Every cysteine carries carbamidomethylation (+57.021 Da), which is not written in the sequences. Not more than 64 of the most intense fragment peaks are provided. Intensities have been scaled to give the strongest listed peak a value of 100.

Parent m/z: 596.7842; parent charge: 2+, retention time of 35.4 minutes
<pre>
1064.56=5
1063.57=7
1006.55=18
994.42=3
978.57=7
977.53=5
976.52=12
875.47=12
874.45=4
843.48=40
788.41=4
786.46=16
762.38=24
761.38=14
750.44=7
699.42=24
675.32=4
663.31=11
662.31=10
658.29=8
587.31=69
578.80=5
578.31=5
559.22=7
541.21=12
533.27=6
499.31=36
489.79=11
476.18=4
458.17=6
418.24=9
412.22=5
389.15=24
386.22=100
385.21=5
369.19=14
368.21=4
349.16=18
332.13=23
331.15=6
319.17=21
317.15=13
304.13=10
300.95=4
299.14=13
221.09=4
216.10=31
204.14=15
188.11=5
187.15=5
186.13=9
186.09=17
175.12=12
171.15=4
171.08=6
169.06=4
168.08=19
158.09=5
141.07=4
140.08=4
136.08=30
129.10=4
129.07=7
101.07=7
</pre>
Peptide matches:
1. VVNEICGDMR: possible, 60%
Measured neutral mass: 1191.554 Da
Peak assignments: 175.12: y1, 158.09: y1-NH3, 171.15: a2, 994.42: y8

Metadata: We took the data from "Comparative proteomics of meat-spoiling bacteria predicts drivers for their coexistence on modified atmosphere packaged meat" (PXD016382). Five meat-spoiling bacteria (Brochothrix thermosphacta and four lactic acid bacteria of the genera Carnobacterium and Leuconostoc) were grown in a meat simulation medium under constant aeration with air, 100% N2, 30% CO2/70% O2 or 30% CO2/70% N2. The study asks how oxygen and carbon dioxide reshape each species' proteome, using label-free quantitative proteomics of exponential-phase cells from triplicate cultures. Experimental condition: material: bacterial cells; medium: meat simulation medium; time: exponential growth phase. Digestion of the proteins employed trypsin. Spectra were recorded on Q Exactive HF-X using HCD fragmentation.